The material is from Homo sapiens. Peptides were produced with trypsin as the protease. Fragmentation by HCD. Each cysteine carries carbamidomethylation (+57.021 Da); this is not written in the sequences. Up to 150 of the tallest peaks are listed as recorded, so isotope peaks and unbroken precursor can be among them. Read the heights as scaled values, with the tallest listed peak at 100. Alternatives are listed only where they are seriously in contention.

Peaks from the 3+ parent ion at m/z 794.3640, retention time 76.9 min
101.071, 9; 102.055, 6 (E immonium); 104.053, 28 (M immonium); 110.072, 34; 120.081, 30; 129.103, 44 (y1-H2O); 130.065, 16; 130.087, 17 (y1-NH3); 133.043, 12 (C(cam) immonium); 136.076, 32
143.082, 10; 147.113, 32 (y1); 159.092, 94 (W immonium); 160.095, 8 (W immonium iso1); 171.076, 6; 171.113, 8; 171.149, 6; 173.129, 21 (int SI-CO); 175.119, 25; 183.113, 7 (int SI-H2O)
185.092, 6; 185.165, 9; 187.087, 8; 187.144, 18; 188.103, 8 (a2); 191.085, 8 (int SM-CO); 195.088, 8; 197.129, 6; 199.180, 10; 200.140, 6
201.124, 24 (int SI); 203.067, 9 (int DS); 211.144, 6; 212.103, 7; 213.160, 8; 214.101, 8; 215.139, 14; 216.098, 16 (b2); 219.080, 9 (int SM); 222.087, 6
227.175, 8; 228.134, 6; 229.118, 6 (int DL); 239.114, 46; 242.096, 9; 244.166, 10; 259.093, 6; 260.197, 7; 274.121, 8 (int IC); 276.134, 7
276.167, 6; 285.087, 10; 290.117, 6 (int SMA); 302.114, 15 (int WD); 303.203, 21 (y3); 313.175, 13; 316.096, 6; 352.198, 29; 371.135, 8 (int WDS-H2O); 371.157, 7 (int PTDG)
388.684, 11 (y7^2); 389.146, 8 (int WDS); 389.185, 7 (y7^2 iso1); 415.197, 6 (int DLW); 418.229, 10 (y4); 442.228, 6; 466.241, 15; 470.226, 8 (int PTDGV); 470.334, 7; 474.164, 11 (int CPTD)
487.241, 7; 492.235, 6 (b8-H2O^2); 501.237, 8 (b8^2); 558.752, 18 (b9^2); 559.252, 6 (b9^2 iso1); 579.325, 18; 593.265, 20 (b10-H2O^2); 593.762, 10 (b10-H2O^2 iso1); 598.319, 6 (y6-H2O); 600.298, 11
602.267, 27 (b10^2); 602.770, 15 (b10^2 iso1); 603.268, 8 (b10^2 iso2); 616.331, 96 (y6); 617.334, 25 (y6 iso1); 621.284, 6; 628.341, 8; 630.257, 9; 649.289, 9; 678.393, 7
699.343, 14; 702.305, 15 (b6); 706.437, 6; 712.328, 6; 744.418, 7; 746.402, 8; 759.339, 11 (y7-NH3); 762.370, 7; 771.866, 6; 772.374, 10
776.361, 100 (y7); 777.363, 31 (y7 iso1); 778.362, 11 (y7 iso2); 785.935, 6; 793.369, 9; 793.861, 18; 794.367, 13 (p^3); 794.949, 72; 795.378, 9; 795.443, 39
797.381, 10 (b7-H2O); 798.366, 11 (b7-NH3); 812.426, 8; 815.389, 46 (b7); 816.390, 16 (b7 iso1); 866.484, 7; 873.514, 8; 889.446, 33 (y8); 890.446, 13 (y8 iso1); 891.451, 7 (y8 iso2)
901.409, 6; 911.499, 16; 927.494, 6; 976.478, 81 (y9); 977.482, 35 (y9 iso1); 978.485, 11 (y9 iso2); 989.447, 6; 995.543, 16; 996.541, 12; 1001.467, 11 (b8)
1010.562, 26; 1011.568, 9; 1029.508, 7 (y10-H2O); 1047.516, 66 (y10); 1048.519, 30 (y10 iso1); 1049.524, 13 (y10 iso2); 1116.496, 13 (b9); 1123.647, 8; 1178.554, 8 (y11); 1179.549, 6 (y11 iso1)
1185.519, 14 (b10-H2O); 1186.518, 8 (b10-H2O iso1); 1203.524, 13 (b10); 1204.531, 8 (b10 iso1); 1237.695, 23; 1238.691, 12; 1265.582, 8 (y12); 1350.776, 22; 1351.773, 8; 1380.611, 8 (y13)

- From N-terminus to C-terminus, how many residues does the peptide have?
  A total of 21 residues.

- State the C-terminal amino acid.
  Lysine (K).

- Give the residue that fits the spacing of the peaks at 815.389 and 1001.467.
  The gap equals 186.078 and corresponds to tryptophan (W), which has a residue mass of 186.079.

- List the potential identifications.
    NTKNEDLWDSMASICPTDGVK, confident

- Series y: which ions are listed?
  y1, y3, y4, y6, y7, y8, y9, y10, y11, y12 and y13.

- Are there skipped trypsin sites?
  Number missed: 1, directly after K3.